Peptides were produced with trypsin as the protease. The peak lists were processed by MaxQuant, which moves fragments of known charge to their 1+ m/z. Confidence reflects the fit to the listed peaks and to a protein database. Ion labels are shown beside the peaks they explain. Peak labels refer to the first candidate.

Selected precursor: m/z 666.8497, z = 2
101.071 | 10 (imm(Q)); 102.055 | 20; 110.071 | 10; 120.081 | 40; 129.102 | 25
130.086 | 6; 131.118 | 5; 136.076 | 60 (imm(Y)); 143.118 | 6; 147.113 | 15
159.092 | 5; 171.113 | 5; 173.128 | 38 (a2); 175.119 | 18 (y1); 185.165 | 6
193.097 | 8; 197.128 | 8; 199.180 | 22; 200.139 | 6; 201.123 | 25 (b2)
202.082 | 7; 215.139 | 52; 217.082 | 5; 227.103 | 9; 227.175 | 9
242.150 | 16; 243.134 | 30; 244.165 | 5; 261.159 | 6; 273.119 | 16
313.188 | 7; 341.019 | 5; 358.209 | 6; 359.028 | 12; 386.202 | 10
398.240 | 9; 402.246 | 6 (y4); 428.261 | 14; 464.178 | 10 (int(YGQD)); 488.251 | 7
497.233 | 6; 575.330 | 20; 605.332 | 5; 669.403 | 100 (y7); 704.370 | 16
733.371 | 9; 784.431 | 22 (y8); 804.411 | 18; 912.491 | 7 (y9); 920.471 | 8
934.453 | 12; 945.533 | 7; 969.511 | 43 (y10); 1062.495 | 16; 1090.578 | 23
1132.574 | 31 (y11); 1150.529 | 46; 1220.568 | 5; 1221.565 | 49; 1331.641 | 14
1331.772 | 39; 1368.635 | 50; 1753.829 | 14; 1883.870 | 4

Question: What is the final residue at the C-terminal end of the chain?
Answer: R, arginine.

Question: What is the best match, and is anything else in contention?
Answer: SLYGQDPGLGGLR (0.99)

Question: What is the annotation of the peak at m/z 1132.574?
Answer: m/z 1132.574 is y11: the last 11 residues (YGQDPGLGGLR), charge 1+.